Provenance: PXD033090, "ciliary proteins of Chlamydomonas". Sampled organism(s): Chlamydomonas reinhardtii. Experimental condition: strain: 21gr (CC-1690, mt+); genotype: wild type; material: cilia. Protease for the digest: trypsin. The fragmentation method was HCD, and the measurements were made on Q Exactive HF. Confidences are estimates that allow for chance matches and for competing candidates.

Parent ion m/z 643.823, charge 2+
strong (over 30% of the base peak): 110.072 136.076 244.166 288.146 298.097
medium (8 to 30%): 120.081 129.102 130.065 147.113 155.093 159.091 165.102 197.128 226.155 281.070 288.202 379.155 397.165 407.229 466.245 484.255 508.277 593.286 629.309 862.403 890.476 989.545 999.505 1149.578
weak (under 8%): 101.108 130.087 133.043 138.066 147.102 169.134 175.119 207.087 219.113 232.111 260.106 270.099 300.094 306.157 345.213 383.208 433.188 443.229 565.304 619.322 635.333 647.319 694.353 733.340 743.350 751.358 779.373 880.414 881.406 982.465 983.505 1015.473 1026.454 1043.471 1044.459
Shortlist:
* HC(+57.02)VPVWTYPK, probability 99%
Formula: C61H87N15O14S | Theoretical neutral mass: 1285.6278 Da | Matched intensity: 71% | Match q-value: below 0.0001 | Precursor neutral mass: 1285.631 Da | Order not fixed by the main ion series: P4-V5
Assignments: y1+ (147.113); y2+ (244.166); y3+ (407.229); y4+ (508.277); y5+ (694.353); y7+ (890.476); y8+ (989.545); y9+ (1149.578); b2+ (298.097); b3+ (397.165); b5+ (593.286); b6+ (779.373); b7+ (880.414); b8+ (1043.471); y1-H2O+ (129.102); y1-NH3+ (130.087); y2-H2O+ (226.155); b3-H2O+ (379.155); b7-H2O+ (862.403); a2+ (270.099); internal-VP-CO (169.134); internal-VP (197.128); internal-C(+57.02)V-CO (232.111); internal-C(+57.02)V (260.106); internal-PVW (383.208); internal-PVWT (484.255); internal-PVWTY (647.319); immonium K (101.108); immonium H (110.072); immonium C(cam) (133.043); immonium Y (136.076); immonium W (159.091)